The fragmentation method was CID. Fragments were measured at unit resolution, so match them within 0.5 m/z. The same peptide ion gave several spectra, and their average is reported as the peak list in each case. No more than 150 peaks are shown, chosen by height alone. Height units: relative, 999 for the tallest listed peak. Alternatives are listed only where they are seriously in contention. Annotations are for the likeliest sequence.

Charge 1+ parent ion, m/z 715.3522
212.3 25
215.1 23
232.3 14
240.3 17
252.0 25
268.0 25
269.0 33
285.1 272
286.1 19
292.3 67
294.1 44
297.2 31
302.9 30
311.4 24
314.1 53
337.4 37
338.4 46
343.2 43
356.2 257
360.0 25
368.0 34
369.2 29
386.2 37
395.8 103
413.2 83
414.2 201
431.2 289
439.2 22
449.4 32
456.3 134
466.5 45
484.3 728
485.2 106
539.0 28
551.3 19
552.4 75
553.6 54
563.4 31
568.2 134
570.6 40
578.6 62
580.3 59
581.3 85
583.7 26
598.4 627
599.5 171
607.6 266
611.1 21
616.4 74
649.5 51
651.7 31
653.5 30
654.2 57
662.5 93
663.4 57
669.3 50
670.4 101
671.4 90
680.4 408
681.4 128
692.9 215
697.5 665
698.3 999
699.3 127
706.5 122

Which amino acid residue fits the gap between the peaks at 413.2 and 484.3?
Gap 71.1: alanine (A), residue mass 71.0.

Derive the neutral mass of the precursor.
(m/z − 1.00728) × 1 = 714.345 Da.

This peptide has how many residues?
Residue count: 7.

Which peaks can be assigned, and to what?
431.2 y5, 568.2 y6, 285.1 b2, 356.2 b3, 413.2 b4, 484.3 b5, 598.4 b6, 414.2 y5-17, 456.3 a5, 698.3 parent-17, 485.2 b5 isotope, 599.5 b6 isotope

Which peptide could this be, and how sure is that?
FHAGANV [very high]

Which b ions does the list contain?
b2, b3, b4, b5 and b6.